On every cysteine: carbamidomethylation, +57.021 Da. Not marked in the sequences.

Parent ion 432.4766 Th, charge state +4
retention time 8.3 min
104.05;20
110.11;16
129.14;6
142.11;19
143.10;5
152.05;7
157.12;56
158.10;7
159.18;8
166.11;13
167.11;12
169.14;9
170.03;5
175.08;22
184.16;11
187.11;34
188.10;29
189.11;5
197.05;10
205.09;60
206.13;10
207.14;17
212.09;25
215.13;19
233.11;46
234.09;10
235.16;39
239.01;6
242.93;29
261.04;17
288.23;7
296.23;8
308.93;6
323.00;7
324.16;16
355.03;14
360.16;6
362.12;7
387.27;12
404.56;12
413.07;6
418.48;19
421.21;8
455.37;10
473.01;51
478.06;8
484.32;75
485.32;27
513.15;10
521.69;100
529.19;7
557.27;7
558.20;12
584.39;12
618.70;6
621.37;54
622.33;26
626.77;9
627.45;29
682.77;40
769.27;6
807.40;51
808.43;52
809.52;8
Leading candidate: ITMEPNPHWHPVLR
Certainty: 99%
Chemical formula: C79H119N23O19S; Theoretical neutral mass: 1725.8773 Da; Error: -0.0 ppm; Cleavages seen: 9 of 13; Neutral mass: 1725.877 Da; Order not shown by the fragments: I1-T2, M3-E4, P5-N6, H8-W9
Fragment matches: 521.69 is y8(2+), 484.32 is y4, 157.12 is y1-H2O, 621.37 is y5, 473.01 is y7(2+), 807.40 is y6 or y13(2+), 187.11 is a2, 485.32 is y4 M+1, 175.08 is y1, 104.05 is M immonium, 418.48 is y10(3+), 215.13 is b2, 110.11 is H immonium, 387.27 is y3, 197.05 is b2-H2O, 626.77 is y10(2+), 159.18 is W immonium, 288.23 is y2

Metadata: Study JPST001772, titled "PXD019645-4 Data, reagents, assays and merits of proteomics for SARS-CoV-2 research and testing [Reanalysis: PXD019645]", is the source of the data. The sample was digested using trypsin. MS/MS acquired on Orbitrap Fusion Lumos. MS2 resolution: low (0.5 m/z tolerance).